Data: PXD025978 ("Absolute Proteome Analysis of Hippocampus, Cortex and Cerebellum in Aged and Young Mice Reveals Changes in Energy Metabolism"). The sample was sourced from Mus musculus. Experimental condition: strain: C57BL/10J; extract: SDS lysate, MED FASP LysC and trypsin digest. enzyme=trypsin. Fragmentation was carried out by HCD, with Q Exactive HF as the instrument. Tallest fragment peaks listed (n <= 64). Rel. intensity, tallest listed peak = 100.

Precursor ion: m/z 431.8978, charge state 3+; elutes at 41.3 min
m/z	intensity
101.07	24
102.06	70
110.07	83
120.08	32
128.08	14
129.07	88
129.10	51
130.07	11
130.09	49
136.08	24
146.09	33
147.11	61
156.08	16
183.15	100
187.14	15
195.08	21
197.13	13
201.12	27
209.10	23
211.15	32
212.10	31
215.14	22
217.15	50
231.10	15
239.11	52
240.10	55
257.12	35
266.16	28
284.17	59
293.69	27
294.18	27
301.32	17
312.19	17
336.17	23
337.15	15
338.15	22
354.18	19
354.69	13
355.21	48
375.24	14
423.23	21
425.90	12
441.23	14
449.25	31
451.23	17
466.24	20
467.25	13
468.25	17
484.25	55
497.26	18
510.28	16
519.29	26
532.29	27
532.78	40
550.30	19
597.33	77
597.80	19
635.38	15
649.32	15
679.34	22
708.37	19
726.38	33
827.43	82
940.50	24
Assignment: QQPLTELEAHK
P(correct): 99%
Modifications: none
Mass error: -0.7 ppm
Intensity explained: 71%
Cleavages seen: 9 of 10
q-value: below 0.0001
Observed mass: 1292.672 Da
Matched peaks: {"101.07": "a(1)+", "102.06": "Imm-E", "110.07": "Imm-H", "129.10": "y(1)-H2O+", "130.09": "y(1)-NH3+", "147.11": "y(1)+", "183.15": "int(PL-CO)", "187.14": "int(LT-CO)", "197.13": "int(LT-H2O)", "209.10": "int(AH)", "211.15": "int(PL)", "215.14": "int(LT)", "231.10": "int(TE)", "239.11": "b(2)-H2O+", "240.10": "b(2)-NH3+", "257.12": "b(2)+", "266.16": "y(2)-H2O+", "284.17": "y(2)+", "294.18": "int(PLT-H2O)", "312.19": "int(PLT)", "336.17": "b(3)-H2O+", "337.15": "b(3)-NH3+", "338.15": "int(EAH)", "354.18": "b(3)+", "354.69": "y(6)-H2O++", "355.21": "y(3)+", "425.90": "precursor-H2O+++", "441.23": "int(PLTE)", "449.25": "b(4)-H2O+", "466.24": "y(4)-H2O+", "467.25": "b(4)+", "484.25": "y(4)+", "510.28": "y(9)-H2O++", "519.29": "y(9)++", "550.30": "b(5)-H2O+", "597.33": "y(5)+", "679.34": "b(6)-H2O+", "708.37": "y(6)-H2O+", "726.38": "y(6)+", "827.43": "y(7)+", "940.50": "y(8)+"}